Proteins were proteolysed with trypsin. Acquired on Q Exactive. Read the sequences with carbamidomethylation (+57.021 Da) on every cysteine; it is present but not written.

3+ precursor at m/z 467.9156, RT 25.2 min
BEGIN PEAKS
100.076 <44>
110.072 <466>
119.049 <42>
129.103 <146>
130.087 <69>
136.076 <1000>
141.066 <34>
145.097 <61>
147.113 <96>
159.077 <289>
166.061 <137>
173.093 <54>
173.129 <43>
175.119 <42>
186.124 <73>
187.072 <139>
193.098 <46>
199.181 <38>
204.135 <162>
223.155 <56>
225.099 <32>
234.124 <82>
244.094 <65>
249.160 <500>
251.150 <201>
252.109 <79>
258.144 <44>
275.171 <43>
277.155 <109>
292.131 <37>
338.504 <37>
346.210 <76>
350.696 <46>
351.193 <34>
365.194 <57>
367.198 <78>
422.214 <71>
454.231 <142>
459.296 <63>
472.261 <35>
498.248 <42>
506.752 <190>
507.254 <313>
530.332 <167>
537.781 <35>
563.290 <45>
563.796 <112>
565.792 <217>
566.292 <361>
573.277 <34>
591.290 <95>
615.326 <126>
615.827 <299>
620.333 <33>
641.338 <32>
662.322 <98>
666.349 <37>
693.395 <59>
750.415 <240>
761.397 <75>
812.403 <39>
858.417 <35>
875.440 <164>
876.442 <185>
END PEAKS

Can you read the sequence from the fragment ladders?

The precursor is at m/z 467.9156, its charge is 3+, and its neutral mass is 1400.725 Da.

The y ions, taken from the C-terminus, build up from water plus a proton (19.018):
y1 147.113: +128.095 = K
y2 204.135: +57.022 = G
y3 367.198: +163.063 = Y
y4 454.231: +87.033 = S
y5 591.290: +137.059 = H
y6 662.322: +71.032 = A
y7 761.397: +99.075 = V
y8 875.440: +114.043 = N
Mass difference, last y ion to MH+: 526.29 = a stretch of undetermined residues

Stepping through the b ions from the N-terminus, beginning from a proton (1.007):
b2 277.155: +276.148 = a gap (could be L/I + Y, in either order)
b? 641.338: +364.183 = a stretch of undetermined residues

Joining the ladders at b 277.155 and y 875.440: 250.14 = a gap (could be H + L/I, in either order)

That gives <276.148><250.14>NVAHSYGK; these steps do not settle the rest.

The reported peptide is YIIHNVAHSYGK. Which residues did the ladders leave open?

Gap 276.148 -> YI (276.147)
Gap 250.14 -> IH (250.143)
Calculated mass 1400.720 Da; observed 1400.725 Da.

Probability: 0.99
Interpreted peaks:
mz,ion
110.072,imm. H
129.103,y1-H2O
130.087,y1-NH3
136.076,imm. Y
147.113,y1
186.124,y2-H2O
204.135,y2
223.155,int(IH-CO)
225.099,int(HS)
249.160,a2
251.150,int(IH)
252.109,int(HN)
277.155,b2
365.194,int(IHN)
367.198,y3
422.214,int(HNVA)
454.231,y4
506.752,y9++
563.290,y10++
573.277,y5-H2O
591.290,y5
641.338,b5
662.322,y6
761.397,y7
858.417,y8-NH3
875.440,y8